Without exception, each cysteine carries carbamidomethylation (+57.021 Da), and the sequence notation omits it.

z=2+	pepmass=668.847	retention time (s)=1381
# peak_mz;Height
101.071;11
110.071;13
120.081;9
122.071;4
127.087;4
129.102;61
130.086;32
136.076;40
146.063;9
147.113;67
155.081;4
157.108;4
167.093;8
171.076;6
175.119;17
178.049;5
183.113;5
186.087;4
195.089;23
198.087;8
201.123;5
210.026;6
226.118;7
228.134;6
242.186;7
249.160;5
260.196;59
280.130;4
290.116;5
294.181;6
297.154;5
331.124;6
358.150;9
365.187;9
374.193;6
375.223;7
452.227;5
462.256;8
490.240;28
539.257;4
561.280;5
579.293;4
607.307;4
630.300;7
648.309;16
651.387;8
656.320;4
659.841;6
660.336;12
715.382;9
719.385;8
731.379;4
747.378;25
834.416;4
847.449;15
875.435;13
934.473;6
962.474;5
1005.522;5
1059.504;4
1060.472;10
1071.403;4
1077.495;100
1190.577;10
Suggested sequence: RFADASVQSDIK - 99%
Explained intensity: 68%
Backbone bonds with an ion: 8 of 11
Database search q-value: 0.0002
Measured neutral mass: 1335.679 Da
Order taken from the database: R1-D4
Fragment annotation:
b10	1077.50
y1	147.11
y1-H2O	129.10
y2	260.20
y1-NH3	130.09
b4	490.24
b7	747.38
b6	648.31
y8	847.45
b8	875.44
precursor-NH3++	660.34
imm(Q)	101.07
b11	1190.58
b10-NH3	1060.47
imm(F)	120.08
b7-H2O++	365.19
a7	719.39
y4	462.26
b6-H2O	630.30
y2-H2O	242.19
y3	375.22
internal VQ	228.13
precursor-H2O++	659.84
b7++	374.19
a9	934.47
internal QSD	331.12
b5	561.28
b9	962.47
b10++	539.26

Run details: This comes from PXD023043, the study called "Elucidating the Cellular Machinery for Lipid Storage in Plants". Sampled organism(s): Nicotiana benthamiana. Recorded for this sample: material: leaf GFP affinity capture eluate; extract: GFP-Trap pull-down, in-gel trypsin digest. The proteins underwent trypsin digestion. Acquisition was done on Q Exactive.